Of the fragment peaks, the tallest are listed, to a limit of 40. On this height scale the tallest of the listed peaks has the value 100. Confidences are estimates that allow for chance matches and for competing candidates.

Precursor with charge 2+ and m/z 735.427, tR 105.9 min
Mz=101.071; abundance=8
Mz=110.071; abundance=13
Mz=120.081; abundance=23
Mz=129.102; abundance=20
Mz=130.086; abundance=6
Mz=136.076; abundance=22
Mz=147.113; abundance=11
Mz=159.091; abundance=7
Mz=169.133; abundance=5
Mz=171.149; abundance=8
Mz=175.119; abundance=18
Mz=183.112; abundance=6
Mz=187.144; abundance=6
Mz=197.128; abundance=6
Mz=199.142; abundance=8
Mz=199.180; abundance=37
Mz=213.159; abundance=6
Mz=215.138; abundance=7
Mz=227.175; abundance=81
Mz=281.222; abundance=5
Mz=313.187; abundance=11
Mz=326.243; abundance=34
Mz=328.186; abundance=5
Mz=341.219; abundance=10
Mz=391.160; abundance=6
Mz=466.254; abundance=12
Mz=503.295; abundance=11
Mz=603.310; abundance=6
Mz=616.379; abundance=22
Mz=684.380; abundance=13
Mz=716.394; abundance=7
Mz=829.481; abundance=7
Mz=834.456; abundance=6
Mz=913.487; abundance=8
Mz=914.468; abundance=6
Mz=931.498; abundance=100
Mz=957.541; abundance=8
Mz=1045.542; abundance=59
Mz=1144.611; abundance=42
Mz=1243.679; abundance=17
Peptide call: LLVVNPW(+31.99)LTQVR, probability 0.90
PTMs: dioxidation on W7; Calculated mass: 1468.8402 Da; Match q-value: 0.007; Species: Mus musculus; Neutral mass: 1468.839 Da
Fragment assignments:
Mz=101.071; abundance=8; annotation=Q immonium
Mz=110.071; abundance=13; annotation=n/a
Mz=120.081; abundance=23; annotation=n/a
Mz=129.102; abundance=20; annotation=n/a
Mz=130.086; abundance=6; annotation=n/a
Mz=136.076; abundance=22; annotation=n/a
Mz=147.113; abundance=11; annotation=n/a
Mz=159.091; abundance=7; annotation=W immonium
Mz=169.133; abundance=5; annotation=n/a
Mz=171.149; abundance=8; annotation=internal VV-CO
Mz=175.119; abundance=18; annotation=y1+
Mz=183.112; abundance=6; annotation=n/a
Mz=187.144; abundance=6; annotation=internal LT-CO
Mz=197.128; abundance=6; annotation=internal LT-H2O
Mz=199.142; abundance=8; annotation=internal VV
Mz=199.180; abundance=37; annotation=a2+
Mz=213.159; abundance=6; annotation=internal LV
Mz=215.138; abundance=7; annotation=internal LT
Mz=227.175; abundance=81; annotation=b2+
Mz=281.222; abundance=5; annotation=n/a
Mz=313.187; abundance=11; annotation=internal VVN
Mz=326.243; abundance=34; annotation=b3+
Mz=328.186; abundance=5; annotation=n/a
Mz=341.219; abundance=10; annotation=n/a
Mz=391.160; abundance=6; annotation=n/a
Mz=466.254; abundance=12; annotation=y7++
Mz=503.295; abundance=11; annotation=y4+
Mz=603.310; abundance=6; annotation=n/a
Mz=616.379; abundance=22; annotation=y5+
Mz=684.380; abundance=13; annotation=n/a
Mz=716.394; abundance=7; annotation=n/a
Mz=829.481; abundance=7; annotation=n/a
Mz=834.456; abundance=6; annotation=n/a
Mz=913.487; abundance=8; annotation=y7-H2O+
Mz=914.468; abundance=6; annotation=y7-NH3+
Mz=931.498; abundance=100; annotation=y7+
Mz=957.541; abundance=8; annotation=n/a
Mz=1045.542; abundance=59; annotation=y8+
Mz=1144.611; abundance=42; annotation=y9+
Mz=1243.679; abundance=17; annotation=y10+

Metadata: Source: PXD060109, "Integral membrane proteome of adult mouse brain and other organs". The biological source of the sample is Mus musculus. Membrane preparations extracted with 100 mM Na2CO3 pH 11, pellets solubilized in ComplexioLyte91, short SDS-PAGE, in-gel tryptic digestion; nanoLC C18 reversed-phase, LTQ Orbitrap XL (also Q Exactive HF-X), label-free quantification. Digestion protease: trypsin.